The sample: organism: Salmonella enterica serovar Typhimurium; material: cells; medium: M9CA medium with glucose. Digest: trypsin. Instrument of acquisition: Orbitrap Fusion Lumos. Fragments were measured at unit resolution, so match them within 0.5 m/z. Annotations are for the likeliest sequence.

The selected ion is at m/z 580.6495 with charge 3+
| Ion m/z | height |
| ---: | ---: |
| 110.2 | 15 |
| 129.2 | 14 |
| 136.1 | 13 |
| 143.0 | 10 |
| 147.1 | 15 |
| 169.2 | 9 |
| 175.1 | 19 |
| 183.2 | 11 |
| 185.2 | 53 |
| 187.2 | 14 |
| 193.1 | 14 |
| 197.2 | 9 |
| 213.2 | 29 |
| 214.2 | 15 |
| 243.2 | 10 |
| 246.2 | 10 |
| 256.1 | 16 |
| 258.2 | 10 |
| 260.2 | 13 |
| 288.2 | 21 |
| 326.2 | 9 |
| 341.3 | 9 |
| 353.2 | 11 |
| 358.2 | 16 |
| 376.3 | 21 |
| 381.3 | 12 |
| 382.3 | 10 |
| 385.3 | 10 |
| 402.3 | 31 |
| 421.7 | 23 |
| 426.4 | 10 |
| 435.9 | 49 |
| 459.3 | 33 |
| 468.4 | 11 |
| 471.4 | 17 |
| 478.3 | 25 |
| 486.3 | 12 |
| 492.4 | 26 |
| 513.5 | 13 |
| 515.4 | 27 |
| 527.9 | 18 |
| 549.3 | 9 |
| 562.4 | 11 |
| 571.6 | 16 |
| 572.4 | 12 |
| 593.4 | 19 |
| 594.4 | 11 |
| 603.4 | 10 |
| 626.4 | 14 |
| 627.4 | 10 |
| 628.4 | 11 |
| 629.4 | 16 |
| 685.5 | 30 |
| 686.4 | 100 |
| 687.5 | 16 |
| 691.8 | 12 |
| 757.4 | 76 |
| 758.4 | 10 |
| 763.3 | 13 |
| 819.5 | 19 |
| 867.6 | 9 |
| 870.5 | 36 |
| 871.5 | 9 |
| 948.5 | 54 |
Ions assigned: y1 at 175.1, y2 at 288.2, y3 at 402.3, y4 at 459.3, y6 at 629.4, y7 at 686.4, y8 at 757.4, b3 at 358.2, b4 at 486.3, b8++ at 492.4, b9++ at 527.9, a2 at 193.1, y9++ or b7++ at 435.9, b7 or y9 at 870.5, imm(H) at 110.2, imm(Y) at 136.1, y7 M+1 at 687.5, y8 M+1 at 758.4
Candidates, best first: {"GYHKPVM(+57.02)LAGGIGNIR": 0.45, "GYHK(+57.02)PVMLAGGIGNIR": 0.45}
These differ only in where the modification sits.
Observed mass: 1738.927 Da